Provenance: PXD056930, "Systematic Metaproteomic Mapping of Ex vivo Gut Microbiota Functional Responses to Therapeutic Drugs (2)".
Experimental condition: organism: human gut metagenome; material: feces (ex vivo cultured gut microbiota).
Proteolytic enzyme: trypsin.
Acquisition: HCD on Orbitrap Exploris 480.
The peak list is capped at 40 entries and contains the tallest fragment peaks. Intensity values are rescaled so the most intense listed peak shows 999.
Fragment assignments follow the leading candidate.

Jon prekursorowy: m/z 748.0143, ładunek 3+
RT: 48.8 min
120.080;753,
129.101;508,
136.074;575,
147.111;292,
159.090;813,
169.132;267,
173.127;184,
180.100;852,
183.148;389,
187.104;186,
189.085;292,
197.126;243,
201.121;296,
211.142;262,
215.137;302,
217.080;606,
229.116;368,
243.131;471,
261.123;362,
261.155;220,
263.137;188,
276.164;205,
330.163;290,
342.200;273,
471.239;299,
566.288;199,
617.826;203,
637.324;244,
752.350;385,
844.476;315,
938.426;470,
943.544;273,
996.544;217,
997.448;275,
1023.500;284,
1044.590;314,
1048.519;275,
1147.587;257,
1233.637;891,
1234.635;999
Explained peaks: y1 at 147.111, y2 at 261.155, y5 at 566.288, y6 at 637.324, y7 at 752.350, y8 at 938.426, b2 at 217.080, b3 at 330.163, y1-H2O at 129.101, a2 at 189.085, internal ELV at 342.200, imm(F) at 120.080, imm(W) at 159.090
Best hit: SELVDTM(+15.99)VNDALWDATGFNK (90%)
Modifications: oxidation on M7 | Chemical formula: C97H148N24O35S | Precursor error: -2.2 ppm | Precursor neutral mass: 2241.021 Da